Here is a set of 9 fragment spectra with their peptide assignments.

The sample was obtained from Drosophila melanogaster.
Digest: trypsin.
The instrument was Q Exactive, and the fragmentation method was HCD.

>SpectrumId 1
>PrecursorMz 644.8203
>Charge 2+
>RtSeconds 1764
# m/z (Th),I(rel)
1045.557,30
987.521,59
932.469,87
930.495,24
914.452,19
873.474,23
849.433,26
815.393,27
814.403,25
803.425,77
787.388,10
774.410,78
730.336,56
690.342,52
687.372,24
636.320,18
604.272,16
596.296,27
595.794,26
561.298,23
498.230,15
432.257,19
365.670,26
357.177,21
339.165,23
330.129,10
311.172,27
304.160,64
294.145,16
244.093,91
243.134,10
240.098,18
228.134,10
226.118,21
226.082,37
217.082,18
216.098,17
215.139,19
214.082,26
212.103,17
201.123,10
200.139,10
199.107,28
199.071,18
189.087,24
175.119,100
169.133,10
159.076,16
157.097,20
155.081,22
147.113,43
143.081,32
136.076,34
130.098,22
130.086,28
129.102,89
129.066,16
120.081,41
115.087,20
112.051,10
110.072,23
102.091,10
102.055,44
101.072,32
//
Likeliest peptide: ENIELEEKER
Estimated confidence: confident, 99%
Next best: nothing close
Elemental formula: C53H89N15O22
Mass error: -3.6 ppm
Explained intensity: 36%
Measured neutral mass: 1287.626 Da
Ions assigned:
  102.055 a1
  175.119 y1
  216.098 a2
  226.082 b2-H2O
  244.093 b2
  304.160 y2
  339.165 b3-H2O
  357.177 b3
  432.257 y3
  561.298 y4
  690.342 y5
  803.425 y6
  914.452 y7-H2O
  932.469 y7
  1045.557 y8

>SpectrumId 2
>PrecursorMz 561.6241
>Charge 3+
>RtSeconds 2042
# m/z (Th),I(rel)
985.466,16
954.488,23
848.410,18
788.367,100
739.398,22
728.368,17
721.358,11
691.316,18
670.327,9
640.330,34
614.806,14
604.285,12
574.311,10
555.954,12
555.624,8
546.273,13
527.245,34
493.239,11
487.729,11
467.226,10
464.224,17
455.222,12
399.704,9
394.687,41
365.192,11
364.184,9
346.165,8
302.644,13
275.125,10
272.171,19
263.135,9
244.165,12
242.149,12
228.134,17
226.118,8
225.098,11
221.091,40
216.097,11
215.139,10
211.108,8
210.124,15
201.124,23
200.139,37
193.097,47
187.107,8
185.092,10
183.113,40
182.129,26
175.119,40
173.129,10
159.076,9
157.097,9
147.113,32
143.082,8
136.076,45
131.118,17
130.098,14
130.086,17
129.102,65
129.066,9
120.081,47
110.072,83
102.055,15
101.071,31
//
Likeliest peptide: LQGGGSVVHSTDEIQR
Estimated confidence: probable, 90%
Next best: nothing close
Elemental formula: C69H115N23O26
Mass error: +7.2 ppm
Explained intensity: 18%
Measured neutral mass: 1681.850 Da
Ions assigned:
  101.071 imm(Q)
  102.055 imm(E)
  110.072 imm(H)
  175.119 y1
  242.149 b2
  493.239 y8++
  721.358 y14++
  848.410 y7
  985.466 y8

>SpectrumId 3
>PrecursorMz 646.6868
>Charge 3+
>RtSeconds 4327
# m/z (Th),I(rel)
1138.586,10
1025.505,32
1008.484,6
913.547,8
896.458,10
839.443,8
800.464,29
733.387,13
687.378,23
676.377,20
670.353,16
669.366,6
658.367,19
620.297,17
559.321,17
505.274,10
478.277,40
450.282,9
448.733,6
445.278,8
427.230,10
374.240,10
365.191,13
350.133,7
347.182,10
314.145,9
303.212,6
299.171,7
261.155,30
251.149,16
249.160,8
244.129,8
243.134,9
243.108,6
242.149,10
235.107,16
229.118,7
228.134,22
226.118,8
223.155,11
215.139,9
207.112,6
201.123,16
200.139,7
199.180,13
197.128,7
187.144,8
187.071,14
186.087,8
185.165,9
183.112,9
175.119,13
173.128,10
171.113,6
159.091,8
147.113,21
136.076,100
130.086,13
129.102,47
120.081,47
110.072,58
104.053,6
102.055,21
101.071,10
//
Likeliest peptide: HINLPTYGEIIQNAINK
Estimated confidence: confident, 99%
Next best: nothing close
Elemental formula: C87H140N24O26
Mass error: +0.8 ppm
Explained intensity: 75%
Measured neutral mass: 1937.039 Da
Ions assigned:
  101.071 imm(Q)
  102.055 imm(E)
  110.072 imm(H)
  129.102 y1-H2O
  130.086 y1-NH3
  136.076 imm(Y)
  147.113 y1
  186.087 NA internal
  187.071 GE internal
  200.139 IN-CO internal
  215.139 EI-CO internal
  223.155 a2
  228.134 IN internal
  242.149 IQ internal
  243.108 QN internal
  243.134 EI internal
  244.129 y2-NH3
  251.149 b2
  261.155 y2
  299.171 NAI internal
  314.145 QNA internal
  347.182 b3-H2O
  350.133 YGE internal
  365.191 b3
  374.240 y3
  427.230 IQNA internal
  445.278 y4
  448.733 b8++
  450.282 a4
  478.277 b4
  559.321 y5
  658.367 b6-H2O
  670.353 y6-NH3
  676.377 b6
  687.378 y6
  800.464 y7
  839.443 b7
  896.458 b8
  913.547 y8
  1008.484 b9-NH3
  1025.505 b9
  1138.586 b10

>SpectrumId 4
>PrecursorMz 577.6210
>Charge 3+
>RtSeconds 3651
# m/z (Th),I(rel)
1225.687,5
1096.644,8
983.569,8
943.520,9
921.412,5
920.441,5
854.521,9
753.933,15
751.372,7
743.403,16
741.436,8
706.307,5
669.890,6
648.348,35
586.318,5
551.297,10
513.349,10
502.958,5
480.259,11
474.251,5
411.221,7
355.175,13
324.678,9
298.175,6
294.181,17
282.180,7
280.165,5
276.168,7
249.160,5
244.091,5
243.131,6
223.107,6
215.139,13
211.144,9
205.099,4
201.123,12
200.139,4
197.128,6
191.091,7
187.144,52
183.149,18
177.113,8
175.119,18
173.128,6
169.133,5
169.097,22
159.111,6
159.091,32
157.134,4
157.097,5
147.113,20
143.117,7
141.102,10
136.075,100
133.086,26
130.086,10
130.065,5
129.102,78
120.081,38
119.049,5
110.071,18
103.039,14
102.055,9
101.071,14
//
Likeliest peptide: TLKDQYGNYPAWFK
Estimated confidence: confident, 99%
Next best: nothing close
Elemental formula: C83H115N19O22
Mass error: -3.0 ppm
Explained intensity: 59%
Measured neutral mass: 1729.841 Da
Ions assigned:
  101.071 imm(Q)
  120.081 imm(F)
  129.102 y1-H2O
  130.086 y1-NH3
  136.075 imm(Y)
  141.102 PA-CO internal
  147.113 y1
  159.091 imm(W)
  169.097 PA internal
  187.144 a2
  197.128 b2-H2O
  215.139 b2
  244.091 DQ internal
  276.168 y2-H2O
  294.181 y2
  324.678 y5++
  355.175 PAW internal
  480.259 y3
  551.297 y4
  586.318 b5
  648.348 y5
  920.441 b8

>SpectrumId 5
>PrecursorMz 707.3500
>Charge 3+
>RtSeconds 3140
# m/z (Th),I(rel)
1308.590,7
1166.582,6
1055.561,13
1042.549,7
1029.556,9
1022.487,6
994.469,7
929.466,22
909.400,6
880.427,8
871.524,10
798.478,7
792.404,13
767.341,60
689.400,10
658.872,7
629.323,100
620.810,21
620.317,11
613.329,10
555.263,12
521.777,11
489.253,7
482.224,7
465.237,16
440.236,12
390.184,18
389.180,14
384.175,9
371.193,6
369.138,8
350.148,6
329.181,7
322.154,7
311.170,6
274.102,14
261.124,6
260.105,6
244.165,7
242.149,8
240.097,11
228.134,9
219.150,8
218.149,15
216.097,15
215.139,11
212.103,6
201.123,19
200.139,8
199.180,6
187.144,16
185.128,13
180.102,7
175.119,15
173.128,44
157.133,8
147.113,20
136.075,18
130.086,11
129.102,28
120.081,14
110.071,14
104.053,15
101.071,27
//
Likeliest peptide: SLQQELIADQNLPDDQHR
Estimated confidence: confident, 99%
Next best: nothing close
Elemental formula: C88H142N28O33
Mass error: -0.6 ppm
Explained intensity: 29%
Measured neutral mass: 2119.028 Da
Ions assigned:
  101.071 imm(Q)
  110.071 imm(H)
  173.128 a2
  175.119 y1
  201.123 b2
  311.170 b3-H2O
  329.181 b3
  371.193 QEL internal
  384.175 y6++
  440.236 y3
  555.263 y4
  767.341 y6
  880.427 y7
  994.469 y8
  1308.590 y11

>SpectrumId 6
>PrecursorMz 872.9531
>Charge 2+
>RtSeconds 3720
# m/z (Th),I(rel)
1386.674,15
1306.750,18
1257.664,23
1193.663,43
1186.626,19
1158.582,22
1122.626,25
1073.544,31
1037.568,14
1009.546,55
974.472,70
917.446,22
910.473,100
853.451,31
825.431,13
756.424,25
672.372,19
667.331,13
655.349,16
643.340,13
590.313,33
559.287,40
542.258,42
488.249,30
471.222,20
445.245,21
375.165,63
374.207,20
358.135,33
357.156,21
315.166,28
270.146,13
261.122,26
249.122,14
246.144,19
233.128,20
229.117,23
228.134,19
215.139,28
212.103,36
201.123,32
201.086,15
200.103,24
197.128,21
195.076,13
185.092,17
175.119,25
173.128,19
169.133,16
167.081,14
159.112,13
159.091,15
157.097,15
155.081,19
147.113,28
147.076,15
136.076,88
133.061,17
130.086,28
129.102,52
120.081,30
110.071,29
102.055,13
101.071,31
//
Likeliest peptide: NPYLALVGPM(ox)EQQLR
Estimated confidence: confident, 99%
Next best: nothing close
Elemental formula: C77H125N21O23S
Mass error: -3.5 ppm
Explained intensity: 56%
Measured neutral mass: 1743.892 Da
Ions assigned:
  101.071 imm(Q)
  102.055 imm(E)
  136.076 imm(Y)
  175.119 y1
  195.076 b2-NH3
  212.103 b2
  357.156 b3-H2O
  358.135 b3-NH3
  374.207 PYL internal
  375.165 b3
  445.245 PYLA internal
  471.222 b4-NH3
  488.249 b4
  542.258 b5-NH3
  559.287 b5
  655.349 b6-NH3
  672.372 b6
  853.451 y7-CH4SO
  910.473 y8-CH4SO
  917.446 y7
  974.472 y8
  1009.546 y9-CH4SO
  1073.544 y9
  1122.626 y10-CH4SO
  1186.626 y10
  1193.663 y11-CH4SO
  1257.664 y11
  1306.750 y12-CH4SO

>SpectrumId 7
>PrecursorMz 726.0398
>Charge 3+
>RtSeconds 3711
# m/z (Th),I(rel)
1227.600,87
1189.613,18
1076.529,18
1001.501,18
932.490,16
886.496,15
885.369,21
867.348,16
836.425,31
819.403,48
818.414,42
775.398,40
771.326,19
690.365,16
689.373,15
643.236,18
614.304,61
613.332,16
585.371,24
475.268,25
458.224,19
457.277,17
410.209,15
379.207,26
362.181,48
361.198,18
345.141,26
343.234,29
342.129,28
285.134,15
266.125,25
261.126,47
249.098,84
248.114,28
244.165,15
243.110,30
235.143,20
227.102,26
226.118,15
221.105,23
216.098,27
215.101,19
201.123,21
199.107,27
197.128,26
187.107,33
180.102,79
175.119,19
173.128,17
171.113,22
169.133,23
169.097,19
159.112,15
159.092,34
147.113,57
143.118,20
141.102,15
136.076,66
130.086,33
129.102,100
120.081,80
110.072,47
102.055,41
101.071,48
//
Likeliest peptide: QHLLSQELPEDWDKNPVK
Estimated confidence: confident, 99%
Next best: nothing close
Elemental formula: C97H150N26O31
Mass error: +0.7 ppm
Explained intensity: 63%
Measured neutral mass: 2175.098 Da
Ions assigned:
  101.071 a1
  102.055 imm(E)
  110.072 imm(H)
  129.102 y1-H2O
  130.086 y1-NH3
  147.113 y1
  159.092 imm(W)
  169.133 PV-CO internal
  173.128 LS-CO internal
  197.128 PV internal
  199.107 PE-CO internal
  201.123 LS internal
  216.098 SQ internal
  227.102 PE internal
  248.114 b2-H2O
  249.098 b2-NH3
  266.125 b2
  342.129 PED internal
  343.234 y3
  345.141 SQE internal
  361.198 b3-H2O
  362.181 b3-NH3
  379.207 b3
  457.277 y4
  458.224 LSQE internal
  585.371 y5
  614.304 y10++
  643.236 PEDWD internal
  689.373 b6-H2O
  771.326 PEDWDK internal
  818.414 b7-H2O
  819.403 b7-NH3
  836.425 b7
  932.490 b8-NH3
  1001.501 y8
  1227.600 y10

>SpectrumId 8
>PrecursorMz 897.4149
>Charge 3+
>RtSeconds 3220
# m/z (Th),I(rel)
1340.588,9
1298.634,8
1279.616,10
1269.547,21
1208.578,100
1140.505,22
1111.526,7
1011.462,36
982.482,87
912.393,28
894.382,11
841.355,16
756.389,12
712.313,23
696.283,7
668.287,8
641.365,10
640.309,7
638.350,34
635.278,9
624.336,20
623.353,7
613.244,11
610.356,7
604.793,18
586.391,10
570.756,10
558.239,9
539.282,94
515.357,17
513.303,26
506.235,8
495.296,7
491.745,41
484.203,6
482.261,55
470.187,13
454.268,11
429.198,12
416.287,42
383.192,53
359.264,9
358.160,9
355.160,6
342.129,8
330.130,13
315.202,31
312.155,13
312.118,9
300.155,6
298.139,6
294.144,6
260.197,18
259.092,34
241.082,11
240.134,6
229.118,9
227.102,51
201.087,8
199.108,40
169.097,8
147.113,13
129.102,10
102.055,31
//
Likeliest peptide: (pyro)-QKDEEVEAVEEAAAPEPEDQPTPAK
Estimated confidence: confident, 99%
Next best: nothing close
Elemental formula: C114H176N28O47
Mass error: -0.5 ppm
Explained intensity: 70%
Measured neutral mass: 2689.223 Da
Ions assigned:
  102.055 imm(E)
  129.102 y1-H2O
  147.113 y1
  169.097 AP internal
  199.108 PT internal
  201.087 EA internal
  227.102 PE internal
  229.118 EV internal
  240.134 b2
  241.082 EE-H2O internal
  259.092 EE internal
  298.139 APE internal
  300.155 VEA internal
  312.118 EEA-H2O internal
  315.202 y3
  330.130 EEA internal
  342.129 PED internal
  355.160 b3
  358.160 EEV internal
  429.198 EVEA internal
  470.187 PEDQ internal
  484.203 b4
  491.745 y9++
  495.296 y5-H2O
  506.235 b9++
  513.303 y5
  570.756 b10++
  604.793 y11++
  613.244 b5
  623.353 y6-H2O
  624.336 y6-NH3
  635.278 b11++
  640.309 y12++
  641.365 y6
  668.287 PEDQPT internal
  696.283 PEPEDQ internal
  712.313 b6
  756.389 y7
  841.355 b7
  894.382 b8-H2O
  912.393 b8
  982.482 y9
  1011.462 b9
  1111.526 y10
  1140.505 b10
  1208.578 y11
  1269.547 b11
  1279.616 y12
  1340.588 b12

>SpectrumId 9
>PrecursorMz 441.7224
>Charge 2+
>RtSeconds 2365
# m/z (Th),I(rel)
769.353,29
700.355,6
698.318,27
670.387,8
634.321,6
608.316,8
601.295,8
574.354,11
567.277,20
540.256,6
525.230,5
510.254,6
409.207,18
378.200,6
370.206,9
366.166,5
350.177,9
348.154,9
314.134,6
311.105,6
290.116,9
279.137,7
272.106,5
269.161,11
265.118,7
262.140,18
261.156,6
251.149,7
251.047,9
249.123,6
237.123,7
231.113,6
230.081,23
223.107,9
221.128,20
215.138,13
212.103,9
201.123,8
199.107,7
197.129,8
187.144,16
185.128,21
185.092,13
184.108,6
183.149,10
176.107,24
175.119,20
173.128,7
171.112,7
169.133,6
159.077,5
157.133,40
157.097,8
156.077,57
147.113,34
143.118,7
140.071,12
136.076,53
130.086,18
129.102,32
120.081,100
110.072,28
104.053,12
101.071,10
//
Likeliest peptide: IAMGTFDK
Estimated confidence: confident, 99%
Next best: nothing close
Elemental formula: C39H63N9O12S
Mass error: -1.6 ppm
Explained intensity: 41%
Measured neutral mass: 881.430 Da
Ions assigned:
  104.053 imm(M)
  120.081 imm(F)
  129.102 y1-H2O
  130.086 y1-NH3
  147.113 y1
  157.133 a2
  185.128 b2
  262.140 y2
  272.106 MGT-H2O internal
  290.116 MGT internal
  409.207 y3
  510.254 y4
  567.277 y5
  698.318 y6
  769.353 y7